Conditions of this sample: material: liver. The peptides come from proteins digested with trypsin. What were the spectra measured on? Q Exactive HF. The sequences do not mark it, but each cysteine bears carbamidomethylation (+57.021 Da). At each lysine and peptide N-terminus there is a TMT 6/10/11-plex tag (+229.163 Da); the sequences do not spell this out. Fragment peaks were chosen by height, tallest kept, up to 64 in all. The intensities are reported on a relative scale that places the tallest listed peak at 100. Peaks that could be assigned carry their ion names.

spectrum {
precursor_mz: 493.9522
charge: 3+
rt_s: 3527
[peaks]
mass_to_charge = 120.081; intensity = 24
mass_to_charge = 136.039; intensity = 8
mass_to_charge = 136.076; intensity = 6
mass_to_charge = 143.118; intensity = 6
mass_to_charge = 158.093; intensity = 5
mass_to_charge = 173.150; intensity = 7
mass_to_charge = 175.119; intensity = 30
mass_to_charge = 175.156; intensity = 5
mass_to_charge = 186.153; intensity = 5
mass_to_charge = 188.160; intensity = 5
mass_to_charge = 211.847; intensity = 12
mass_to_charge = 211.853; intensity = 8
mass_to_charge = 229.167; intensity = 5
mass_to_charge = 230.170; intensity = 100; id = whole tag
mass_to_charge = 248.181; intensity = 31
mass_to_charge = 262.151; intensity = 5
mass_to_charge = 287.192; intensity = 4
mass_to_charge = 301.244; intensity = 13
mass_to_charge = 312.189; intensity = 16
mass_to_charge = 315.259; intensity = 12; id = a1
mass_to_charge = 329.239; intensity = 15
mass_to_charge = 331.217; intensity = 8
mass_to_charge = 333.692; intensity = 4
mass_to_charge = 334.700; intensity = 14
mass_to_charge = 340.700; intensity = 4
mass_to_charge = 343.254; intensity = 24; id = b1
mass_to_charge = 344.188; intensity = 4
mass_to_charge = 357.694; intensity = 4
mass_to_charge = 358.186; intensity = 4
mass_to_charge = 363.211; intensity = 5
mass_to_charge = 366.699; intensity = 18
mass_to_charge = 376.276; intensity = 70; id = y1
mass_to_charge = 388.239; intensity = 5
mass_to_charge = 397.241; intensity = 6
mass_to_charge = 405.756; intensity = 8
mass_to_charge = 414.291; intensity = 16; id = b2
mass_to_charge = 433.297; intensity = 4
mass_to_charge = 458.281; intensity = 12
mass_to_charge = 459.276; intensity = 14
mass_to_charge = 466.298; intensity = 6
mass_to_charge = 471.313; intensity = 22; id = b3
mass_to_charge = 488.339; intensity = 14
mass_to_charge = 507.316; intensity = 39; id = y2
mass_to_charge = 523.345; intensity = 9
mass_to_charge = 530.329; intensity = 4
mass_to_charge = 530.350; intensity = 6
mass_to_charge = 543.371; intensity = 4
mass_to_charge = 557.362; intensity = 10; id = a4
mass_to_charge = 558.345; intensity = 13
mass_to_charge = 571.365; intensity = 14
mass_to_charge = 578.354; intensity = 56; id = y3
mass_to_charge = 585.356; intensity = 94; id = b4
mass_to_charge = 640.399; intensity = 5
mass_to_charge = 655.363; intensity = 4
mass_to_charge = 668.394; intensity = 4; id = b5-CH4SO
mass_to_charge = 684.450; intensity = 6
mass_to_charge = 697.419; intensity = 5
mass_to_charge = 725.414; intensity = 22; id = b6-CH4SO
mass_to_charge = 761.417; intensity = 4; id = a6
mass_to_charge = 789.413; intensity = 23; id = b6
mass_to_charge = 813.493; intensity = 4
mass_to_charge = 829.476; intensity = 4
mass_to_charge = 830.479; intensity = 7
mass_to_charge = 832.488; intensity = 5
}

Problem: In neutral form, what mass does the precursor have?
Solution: From (m/z − 1.00728) × 3 we get 1478.835 Da.

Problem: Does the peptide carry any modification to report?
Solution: Yes. To report: oxidation on M5.

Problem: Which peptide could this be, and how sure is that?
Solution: IAGNM(ox)GLAMK
ID confidence: very strong, 99%

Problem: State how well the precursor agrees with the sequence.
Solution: Theoretical m/z = 493.9524, thus error = -0.5 ppm.

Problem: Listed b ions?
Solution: b1, b2, b3, b4 and b6.

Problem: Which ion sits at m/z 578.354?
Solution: That's y3 at m/z 578.354, in other words the last 3 residues (AMK), charge 1+.

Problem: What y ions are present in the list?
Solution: y1, y2 and y3.